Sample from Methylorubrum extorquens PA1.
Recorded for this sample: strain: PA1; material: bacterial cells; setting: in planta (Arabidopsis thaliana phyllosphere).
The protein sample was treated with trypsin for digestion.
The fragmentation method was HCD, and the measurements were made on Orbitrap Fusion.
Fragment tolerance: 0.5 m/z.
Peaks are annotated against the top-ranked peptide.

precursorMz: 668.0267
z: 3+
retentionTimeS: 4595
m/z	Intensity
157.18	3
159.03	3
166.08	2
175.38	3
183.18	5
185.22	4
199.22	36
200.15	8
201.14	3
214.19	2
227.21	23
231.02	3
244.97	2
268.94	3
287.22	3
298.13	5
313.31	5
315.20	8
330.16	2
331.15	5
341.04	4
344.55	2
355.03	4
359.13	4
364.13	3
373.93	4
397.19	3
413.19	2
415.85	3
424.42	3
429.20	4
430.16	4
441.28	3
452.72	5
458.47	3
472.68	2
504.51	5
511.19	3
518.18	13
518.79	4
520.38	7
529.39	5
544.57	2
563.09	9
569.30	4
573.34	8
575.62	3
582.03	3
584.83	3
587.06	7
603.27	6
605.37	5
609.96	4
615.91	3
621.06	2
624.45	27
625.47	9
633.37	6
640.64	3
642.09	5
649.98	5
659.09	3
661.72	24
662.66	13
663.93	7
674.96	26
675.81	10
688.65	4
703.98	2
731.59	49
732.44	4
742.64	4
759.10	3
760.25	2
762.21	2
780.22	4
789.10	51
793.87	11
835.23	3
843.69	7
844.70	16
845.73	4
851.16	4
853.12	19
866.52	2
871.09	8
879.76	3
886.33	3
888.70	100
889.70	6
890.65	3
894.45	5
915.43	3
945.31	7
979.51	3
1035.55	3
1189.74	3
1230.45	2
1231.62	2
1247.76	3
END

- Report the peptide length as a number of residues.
  It has 17 residues.

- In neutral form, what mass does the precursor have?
  Take the m/z, subtract 1.00728, multiply what remains by 3, and you get 2001.058 Da.

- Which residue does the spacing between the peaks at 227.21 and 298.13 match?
  They sit 70.92 apart, and that matches alanine (A) (residue mass 71.04).

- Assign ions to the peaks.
  a(2) 199.22 | b(2) 227.21 | b(3) 298.13 | y(2) 331.15 | y(8) 2+ 518.18 | y(14)-H2O 3+ 563.09 | y(4) 573.34 | y(10) 2+ 624.45 | y(11) 2+ 674.96 | y(12) 2+ 731.59 | y(13) 2+ 789.10 | y(14) 2+ 853.12 | y(15) 2+ 888.70 | y(8) 1035.55 | y(10) 1247.76

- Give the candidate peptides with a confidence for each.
  ILAQDITPDYLADLERR
How sure: 0.99
Competing matches: -

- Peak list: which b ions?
  b2 and b3.

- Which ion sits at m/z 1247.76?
  Identity of m/z 1247.76: y(10) - the last 10 residues (PDYLADLERR), charge 1+.